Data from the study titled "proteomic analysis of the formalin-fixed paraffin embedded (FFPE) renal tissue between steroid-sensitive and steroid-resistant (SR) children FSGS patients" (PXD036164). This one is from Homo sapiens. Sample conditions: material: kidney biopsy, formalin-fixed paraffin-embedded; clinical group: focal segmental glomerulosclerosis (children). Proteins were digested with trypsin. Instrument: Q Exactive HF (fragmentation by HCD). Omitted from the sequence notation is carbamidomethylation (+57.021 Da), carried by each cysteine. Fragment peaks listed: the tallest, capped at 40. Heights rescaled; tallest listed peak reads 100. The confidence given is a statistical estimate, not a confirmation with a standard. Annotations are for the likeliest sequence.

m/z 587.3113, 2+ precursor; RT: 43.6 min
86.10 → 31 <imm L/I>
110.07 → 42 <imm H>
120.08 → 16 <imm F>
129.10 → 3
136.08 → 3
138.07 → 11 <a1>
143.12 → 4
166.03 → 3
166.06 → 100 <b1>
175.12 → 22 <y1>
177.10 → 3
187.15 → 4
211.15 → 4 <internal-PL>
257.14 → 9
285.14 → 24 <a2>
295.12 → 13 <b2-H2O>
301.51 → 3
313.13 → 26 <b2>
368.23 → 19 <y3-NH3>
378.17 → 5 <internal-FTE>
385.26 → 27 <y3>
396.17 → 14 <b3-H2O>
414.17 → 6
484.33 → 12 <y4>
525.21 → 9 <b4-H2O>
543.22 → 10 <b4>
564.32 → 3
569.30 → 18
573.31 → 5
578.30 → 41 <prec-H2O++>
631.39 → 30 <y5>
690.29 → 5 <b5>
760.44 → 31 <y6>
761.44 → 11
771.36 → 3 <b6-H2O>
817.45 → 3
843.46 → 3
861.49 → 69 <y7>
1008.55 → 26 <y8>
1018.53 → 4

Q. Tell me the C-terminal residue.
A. Arginine, symbol R.

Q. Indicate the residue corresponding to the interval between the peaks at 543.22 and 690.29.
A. The spacing comes out at 147.07. That corresponds to phenylalanine (F), residue mass 147.07.

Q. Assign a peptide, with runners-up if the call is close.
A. {"(+27.99)-HFTEFVPLR": 0.90}

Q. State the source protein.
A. V-type proton ATPase catalytic subunit A (ATP6V1A, P38606), residues 468 to 476.

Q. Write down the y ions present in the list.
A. y1, y3, y4, y5, y6, y7 and y8.